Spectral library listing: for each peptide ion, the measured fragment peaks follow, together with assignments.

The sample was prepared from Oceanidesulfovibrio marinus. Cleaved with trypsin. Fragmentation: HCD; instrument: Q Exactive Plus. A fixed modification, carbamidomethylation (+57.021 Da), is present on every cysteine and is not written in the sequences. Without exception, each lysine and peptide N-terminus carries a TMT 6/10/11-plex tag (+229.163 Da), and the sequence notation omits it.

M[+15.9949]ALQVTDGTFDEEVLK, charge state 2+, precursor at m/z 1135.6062
122.619	32	?
122.625	18	?
122.675	33	?
122.681	18	?
122.731	16	?
175.156	18	?
220.321	17	?
230.170	135	tag ion
248.180	15	?
285.211	15	?
313.207	29	?
356.249	12	?
376.275	212	y1
377.205	59	b1
384.243	39	b2-CH4SO
420.246	14	a2
448.241	47	b2
469.333	11	?
489.359	121	y2
497.327	69	b3-CH4SO
561.326	67	b3
588.427	62	y3
625.386	88	b4-CH4SO
689.384	67	b4
717.471	29	y4
724.453	70	b5-CH4SO
788.453	55	b5
825.502	27	b6-CH4SO
846.512	99	y5
889.503	14	b6
940.528	122	b7-CH4SO
961.541	20	y6
1004.527	79	b7
1068.564	20	?
1081.597	11	?
1094.599	46	?
1095.096	69	?
1103.104	11	?
1103.604	999	prec-CH4SO^2
1108.609	25	y7
1114.555	14	?
1126.598	25	prec-H2O^2
1127.098	43	prec-NH3^2
1266.677	161	y9
1360.693	28	b11-CH4SO
1381.703	39	y10
1424.688	18	b11
1482.751	74	y11
1581.816	36	y12
1618.779	16	b13-CH4SO
1692.847	15	y13-NH3
1709.881	24	y13
1717.850	15	b14-CH4SO
1781.849	11	b14
1823.967	14	?
1830.933	15	b15-CH4SO
1893.995	12	y15
2049.086	33	?
2113.073	14	?
Estimated confidence: 99%

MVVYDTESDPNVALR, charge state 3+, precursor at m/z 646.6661
102.055	187	E immonium
114.579	33	?
120.081	80	?
124.697	31	?
135.663	34	?
136.075	334	Y immonium
142.121	33	?
152.901	29	?
161.594	236	?
161.603	199	?
161.719	95	?
161.728	97	?
175.119	161	y1
175.156	54	?
176.159	97	?
188.158	41	?
189.087	48	?
190.993	36	?
198.089	32	?
199.071	89	?
203.102	37	?
212.102	102	?
213.087	36	?
217.082	43	?
230.170	963	tag ion
231.097	72	?
247.529	35	?
248.180	86	?
260.292	34	?
273.211	140	?
279.097	91	?
288.202	58	y2
290.689	38	?
301.206	567	?
301.670	102	?
328.113	55	?
335.204	170	y6^2
359.239	161	y3
361.209	55	b1
362.133	102	?
376.274	542	?
383.257	40	?
401.271	62	?
429.265	375	?
433.297	57	?
458.307	59	y4
460.279	229	b2
489.358	175	?
514.354	50	?
542.350	171	?
547.343	221	?
559.347	521	b3
572.349	75	y5
593.821	71	?
610.864	36	?
620.399	201	?
625.353	57	?
637.392	164	?
637.886	184	?
643.851	44	?
663.868	39	?
669.403	761	y6
671.393	186	?
672.396	253	?
722.409	126	b4
749.440	135	?
750.446	213	?
785.432	41	?
802.435	101	?
803.436	253	?
837.432	240	b5
862.531	83	?
863.528	216	?
871.460	156	y8
891.814	43	?
915.513	55	?
916.518	183	?
920.471	58	b6-H2O
921.486	40	?
934.534	56	?
938.483	98	b6
990.597	57	?
991.586	205	?
1062.627	192	?
1067.513	43	b7
1116.633	52	?
1119.646	39	?
1132.660	54	?
1133.659	541	?
1134.662	999	?
1454.023	43	?
Estimated confidence: 99%

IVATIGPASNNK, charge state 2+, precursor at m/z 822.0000
110.071	66	?
120.081	48	?
136.075	49	?
138.055	51	?
144.065	39	?
173.149	60	?
175.119	218	?
175.156	68	?
183.149	43	?
204.087	69	?
205.366	56	?
205.377	70	?
205.503	69	?
205.615	95	?
205.627	57	?
211.144	70	?
218.066	39	?
220.146	54	?
220.155	51	?
220.163	41	?
220.172	50	?
227.103	79	?
229.166	52	?
230.157	46	?
230.170	999	tag ion
248.180	92	?
301.670	86	?
315.258	394	a1
325.223	65	?
342.250	54	?
343.253	974	b1
343.278	38	?
359.212	47	?
368.228	330	?
376.275	231	y1
385.255	623	?
390.200	241	?
414.327	102	a2
433.296	111	?
437.239	132	?
441.319	40	?
442.322	773	b2
490.318	97	y2
513.359	433	b3
525.358	46	?
543.369	437	?
558.290	43	?
576.313	45	?
593.328	54	?
594.323	315	?
596.398	68	b4-H2O
598.411	33	?
599.313	59	?
604.361	53	y3
611.352	168	?
614.403	397	b4
624.426	142	?
629.367	39	?
642.438	445	?
657.358	126	?
691.393	100	y4
699.496	68	a5
709.478	146	b5-H2O
713.476	386	?
727.491	330	b5
743.427	59	?
770.497	437	?
777.408	74	?
784.511	274	b6
789.423	103	?
789.909	415	?
791.479	35	?
798.969	157	?
799.476	259	?
803.472	40	?
804.464	131	?
812.996	186	prec-H2O^2
813.487	421	prec-NH3^2
859.481	331	y6
874.466	511	?
916.505	735	y7
931.487	645	?
952.604	35	b8
961.473	34	?
1002.524	496	?
1029.588	175	y8
1060.573	38	?
1101.591	120	?
1130.637	202	y9
1142.959	35	?
1201.675	266	y10
1202.643	331	?
1268.703	41	?
1300.737	186	y11
1301.723	265	?
1413.820	58	?
1414.804	77	?
1468.830	35	?
1484.861	93	?
1485.849	284	?
Estimated confidence: 99%

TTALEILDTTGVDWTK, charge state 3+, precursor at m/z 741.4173
110.071	18	?
120.081	19	?
141.102	10	?
149.045	15	?
158.129	13	?
159.092	144	W immonium
169.097	21	?
175.156	26	?
183.112	11	?
183.238	11	?
185.092	17	?
185.355	39	?
185.365	35	?
185.480	29	?
185.490	27	?
185.607	11	?
188.160	13	?
229.118	16	?
230.170	249	tag ion
242.114	12	?
247.197	138	?
272.123	10	int GVD
282.108	16	?
299.061	36	?
300.119	14	?
301.669	18	?
312.155	25	int LDT-H2O
330.164	11	int LDT
331.216	11	b1
342.202	20	int ILD
343.254	11	?
355.177	13	?
357.140	19	?
359.028	22	?
373.218	20	?
375.273	13	?
376.275	382	y1
415.036	14	?
420.244	17	?
429.760	53	?
433.296	11	?
448.239	94	?
475.344	91	?
477.323	146	y2
486.302	43	?
490.317	42	?
503.303	30	b3
505.260	35	?
525.352	14	?
581.272	18	?
588.427	60	?
590.350	23	?
591.334	12	?
594.341	18	?
616.387	54	b4
618.344	46	?
621.361	11	?
626.853	27	?
635.860	23	?
643.343	11	?
662.882	11	?
663.403	107	y3
664.357	11	?
718.443	27	?
723.430	81	?
727.445	22	?
729.380	15	?
731.936	10	?
732.437	999	?
732.517	12	?
735.498	91	?
745.430	191	b5
747.385	102	?
778.429	110	y4
804.404	11	?
813.408	16	?
858.514	128	b6
864.540	47	?
877.501	26	y5
894.454	67	?
905.463	16	?
933.977	13	?
934.524	61	y6
971.596	59	b7
977.621	17	?
1007.540	80	?
1034.645	44	?
1086.628	33	b8
1088.606	16	?
1106.610	72	?
1124.620	12	?
1136.620	13	y8
1235.687	41	?
1252.706	22	?
1305.742	13	?
1306.735	41	?
1307.740	46	?
1323.754	59	?
1324.752	220	?
1328.745	14	?
Estimated confidence: 99%